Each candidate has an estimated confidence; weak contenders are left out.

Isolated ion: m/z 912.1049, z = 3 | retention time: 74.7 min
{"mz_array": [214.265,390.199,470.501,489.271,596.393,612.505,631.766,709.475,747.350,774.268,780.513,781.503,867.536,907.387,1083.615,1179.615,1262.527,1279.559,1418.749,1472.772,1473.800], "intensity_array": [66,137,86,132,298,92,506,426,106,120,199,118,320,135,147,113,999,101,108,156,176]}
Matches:
  RLAALALASSENSSTPEEC(+57.02)EEVNEK (0.90)
Modified residues: carbamidomethylation on C19
Formula: C111H184N32O46S
Monoisotopic mass: 2733.2763 Da
Error: +6.0 ppm
Intensity explained: 81%
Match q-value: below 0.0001
Observed mass: 2733.293 Da
Identified fragments: y3 at 390.199; y4 at 489.271; b6 at 596.393; y10++ at 631.766; b7 at 709.475; y6 at 747.350; internal PEEC(+57.02)EE at 774.268; b8 at 780.513; b9 at 867.536; y7 at 907.387; b11 at 1083.615; y10 at 1262.527; b15 at 1472.772

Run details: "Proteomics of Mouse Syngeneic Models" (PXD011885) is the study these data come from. Sample organism: Mus musculus. Sample conditions: strain: F9; tumor type: teratocarcinoma; extract: membrane-enriched fraction. Digestion was done with trypsin. MS2 spectra: HCD, acquired on Q Exactive.